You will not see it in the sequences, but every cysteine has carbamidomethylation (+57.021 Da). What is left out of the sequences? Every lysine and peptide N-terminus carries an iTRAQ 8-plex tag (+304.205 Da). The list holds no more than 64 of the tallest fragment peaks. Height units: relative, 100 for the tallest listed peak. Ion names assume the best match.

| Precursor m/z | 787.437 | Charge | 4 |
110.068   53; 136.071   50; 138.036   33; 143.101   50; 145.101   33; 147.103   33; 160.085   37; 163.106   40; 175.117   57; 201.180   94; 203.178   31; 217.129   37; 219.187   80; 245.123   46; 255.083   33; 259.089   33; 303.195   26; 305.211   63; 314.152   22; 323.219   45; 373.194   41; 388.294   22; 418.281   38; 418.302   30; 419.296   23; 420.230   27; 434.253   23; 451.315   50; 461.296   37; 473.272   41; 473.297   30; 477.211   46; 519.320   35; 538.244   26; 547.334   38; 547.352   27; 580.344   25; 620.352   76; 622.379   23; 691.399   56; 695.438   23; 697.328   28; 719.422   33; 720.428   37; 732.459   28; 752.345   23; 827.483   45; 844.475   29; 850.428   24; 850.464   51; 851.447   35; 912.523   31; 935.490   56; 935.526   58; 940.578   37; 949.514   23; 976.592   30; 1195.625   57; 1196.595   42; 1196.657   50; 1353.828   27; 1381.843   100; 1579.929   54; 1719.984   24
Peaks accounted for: 175.117 [y1] | 305.211 [whole tag] | 418.302 [b1] | 547.334 [b2] | 620.352 [y5] | 691.399 [b7(2+)] | 719.422 [y6] | 912.523 [b11(2+)] | 935.490 [y8] | 949.514 [b6] | 1195.625 [y10] | 1579.929 [b9]
Possible identities:
#1 IETSDVKPTPFQPYSEVFGIQR (confidence 0.99)
Modifications: only the fixed ones
Chemical formula: C130[13C]14H224N34[15N]2O42
Species: Arachis hypogaea
Observed mass: 3145.719 Da
Residues whose order the peaks leave open: T3-V6, P8-T9, P10-F11, P13-Y14, S15-E16, F18-Q21

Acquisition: Sample origin: Arachis hypogaea. Recorded for this sample: run type: fraction series; material: shell; extract: high-pH reversed-phase peptide fraction; itraq channels: mixed treatment conditions. Protein cleavage by trypsin. Recorded on TripleTOF 5600.